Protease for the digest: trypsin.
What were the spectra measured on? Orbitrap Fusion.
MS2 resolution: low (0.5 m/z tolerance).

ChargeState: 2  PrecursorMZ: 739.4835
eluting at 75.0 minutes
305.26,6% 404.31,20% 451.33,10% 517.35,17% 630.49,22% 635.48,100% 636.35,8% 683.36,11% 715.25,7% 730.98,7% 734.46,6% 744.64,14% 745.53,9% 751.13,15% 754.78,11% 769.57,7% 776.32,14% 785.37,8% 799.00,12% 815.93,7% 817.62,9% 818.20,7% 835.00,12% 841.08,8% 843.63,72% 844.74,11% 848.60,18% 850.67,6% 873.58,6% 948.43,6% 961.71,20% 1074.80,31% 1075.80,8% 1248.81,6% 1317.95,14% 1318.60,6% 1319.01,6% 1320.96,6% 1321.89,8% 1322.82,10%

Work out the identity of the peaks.
404.31	b1
451.33	y1
517.35	b2
630.49	b3
635.48	y3
636.35	y3 M+1
734.46	y4
744.64	b4
843.63	b5
844.74	b5 M+1
848.60	y5
961.71	y6
1074.80	y7
1075.80	y7 M+1

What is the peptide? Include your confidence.
[+304.2071]-VILNVPSK[+304.2071] (confidence 0.99)

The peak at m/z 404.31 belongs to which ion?
mz=404.31; ion=b1; description=the first residue (V), charge 1+

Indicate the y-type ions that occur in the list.
y1, y3, y4, y5, y6 and y7.